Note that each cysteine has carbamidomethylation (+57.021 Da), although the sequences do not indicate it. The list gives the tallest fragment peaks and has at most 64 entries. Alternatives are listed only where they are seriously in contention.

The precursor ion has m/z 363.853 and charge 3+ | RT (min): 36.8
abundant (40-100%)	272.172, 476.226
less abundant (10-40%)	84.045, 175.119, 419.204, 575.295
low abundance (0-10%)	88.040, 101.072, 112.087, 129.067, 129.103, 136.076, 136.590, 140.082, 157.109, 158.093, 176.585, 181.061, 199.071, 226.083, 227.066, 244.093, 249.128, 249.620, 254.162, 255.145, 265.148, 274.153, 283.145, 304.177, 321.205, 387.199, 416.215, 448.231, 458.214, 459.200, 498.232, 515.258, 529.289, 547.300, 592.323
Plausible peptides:
1. RFDGVQDPR	secure
Mods: none
Calculated mass: 1088.5363 Da
Share of listed intensity explained: 89%
Species: Mus musculus
Marked peaks: 84.045 Imm-Q-NH3; 88.040 Imm-D; 101.072 Imm-Q; 112.087 Imm-R-NH3; 136.590 y2++; 157.109 y1-H2O; 158.093 y1-NH3; 175.119 y1; 244.093 internal-QD; 249.128 y4-H2O++; 249.620 y4-NH3++; 254.162 y2-H2O; 255.145 y2-NH3; 272.172 y2; 304.177 b2; 387.199 y3; 419.204 b3; 448.231 a4; 459.200 b4-NH3; 476.226 b4; 498.232 y4-NH3; 515.258 y4; 547.300 a5; 575.295 b5

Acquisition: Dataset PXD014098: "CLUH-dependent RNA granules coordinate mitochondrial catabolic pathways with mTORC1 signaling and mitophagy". Species: Mus musculus. Sample details: material: primary hepatocytes; genotype: liver-specific Cluh knockout. The digesting enzyme was trypsin. Mass spectrometer Q Exactive, fragmentation HCD.